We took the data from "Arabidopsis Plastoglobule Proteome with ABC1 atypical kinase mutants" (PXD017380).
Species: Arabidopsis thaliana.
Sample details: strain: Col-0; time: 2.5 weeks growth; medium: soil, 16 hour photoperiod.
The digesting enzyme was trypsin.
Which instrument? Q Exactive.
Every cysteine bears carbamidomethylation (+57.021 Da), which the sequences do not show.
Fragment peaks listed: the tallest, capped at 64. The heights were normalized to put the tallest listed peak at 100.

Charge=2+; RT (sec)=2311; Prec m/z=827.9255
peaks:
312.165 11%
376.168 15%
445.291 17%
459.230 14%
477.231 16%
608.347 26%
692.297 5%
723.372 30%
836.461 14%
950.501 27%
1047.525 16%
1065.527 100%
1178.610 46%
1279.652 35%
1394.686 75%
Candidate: LFDTIDNLDYAAK[Formyl]K
Match confidence: 85%
Could also be: something unlisted (confidence 15%)
PTMs: formylation on K13
Chemical formula: C75H115N17O25
Calculated monoisotopic mass: 1653.8250 Da
Mass error: +6.9 ppm
Explained intensity: 86%
Bonds covered: 8 of 13
Ions assigned: 1065.527 y9, 1394.686 y12, 1178.610 y10, 1279.652 y11, 723.372 y6, 950.501 y8, 608.347 y5, 1047.525 y9-H2O, 459.230 b4-H2O, 836.461 y7